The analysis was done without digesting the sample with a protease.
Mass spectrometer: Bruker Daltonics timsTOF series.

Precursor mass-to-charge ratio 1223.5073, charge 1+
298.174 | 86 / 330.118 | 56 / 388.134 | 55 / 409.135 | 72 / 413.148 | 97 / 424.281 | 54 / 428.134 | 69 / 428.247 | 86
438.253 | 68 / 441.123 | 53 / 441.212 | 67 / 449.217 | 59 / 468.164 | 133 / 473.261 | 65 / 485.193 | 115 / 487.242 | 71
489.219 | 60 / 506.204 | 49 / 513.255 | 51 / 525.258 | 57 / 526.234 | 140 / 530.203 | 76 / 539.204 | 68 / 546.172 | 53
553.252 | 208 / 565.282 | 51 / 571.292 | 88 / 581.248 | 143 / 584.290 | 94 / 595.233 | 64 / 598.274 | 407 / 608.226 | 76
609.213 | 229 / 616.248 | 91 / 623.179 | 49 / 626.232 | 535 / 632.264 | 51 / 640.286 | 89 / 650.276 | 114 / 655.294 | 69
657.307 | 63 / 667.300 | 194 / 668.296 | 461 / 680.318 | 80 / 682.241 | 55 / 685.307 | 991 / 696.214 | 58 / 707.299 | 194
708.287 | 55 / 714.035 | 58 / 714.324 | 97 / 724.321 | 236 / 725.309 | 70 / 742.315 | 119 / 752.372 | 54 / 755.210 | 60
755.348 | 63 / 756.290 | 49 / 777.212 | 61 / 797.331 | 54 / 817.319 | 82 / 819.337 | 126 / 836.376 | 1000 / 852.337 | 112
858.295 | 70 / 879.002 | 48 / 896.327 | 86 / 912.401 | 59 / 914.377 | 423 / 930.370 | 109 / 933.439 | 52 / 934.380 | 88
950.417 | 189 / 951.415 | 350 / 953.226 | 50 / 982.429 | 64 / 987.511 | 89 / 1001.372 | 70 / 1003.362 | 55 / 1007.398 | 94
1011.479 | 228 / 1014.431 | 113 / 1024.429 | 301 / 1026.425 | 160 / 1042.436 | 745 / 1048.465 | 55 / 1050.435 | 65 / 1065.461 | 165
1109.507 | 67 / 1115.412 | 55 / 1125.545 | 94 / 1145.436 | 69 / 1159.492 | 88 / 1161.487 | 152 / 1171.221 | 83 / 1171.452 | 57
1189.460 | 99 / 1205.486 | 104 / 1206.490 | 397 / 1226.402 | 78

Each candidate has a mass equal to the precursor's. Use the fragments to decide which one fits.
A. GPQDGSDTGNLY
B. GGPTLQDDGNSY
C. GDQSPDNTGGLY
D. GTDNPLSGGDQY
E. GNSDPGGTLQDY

Option D. A count of matched b and y ions gives 1 for A, 2 for B, 4 for C, 12 for D and 1 for E.

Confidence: confident, 99%
Interpreted peaks:
| m/z | ion |
|---|---|
| 836.376 | y8 |
| 685.307 | b7 |
| 1042.436 | b11 |
| 626.232 | y6 |
| 668.296 | b7-NH3 |
| 914.377 | b10 |
| 598.274 | b6 |
| 1206.490 | precursor-NH3 |
| 1024.429 | b11-H2O |
| 724.321 | b8-H2O |
| 609.213 | y6-NH3 |
| 667.300 | b7-H2O |
| 950.417 | y9 |
| 1065.461 | y10 |
| 581.248 | b6-NH3 |
| 819.337 | y8-NH3 |
| 742.315 | b8 |
| 485.193 | b5 |
| 1014.431 | a11 |
| 1205.486 | precursor-H2O |
| 714.324 | a8 |
| 298.174 | internal PLS |
| 608.226 | y6-H2O |
| 725.309 | b8-NH3 |
| 539.204 | y5 |
| 657.307 | a7 |
| 388.134 | b4 |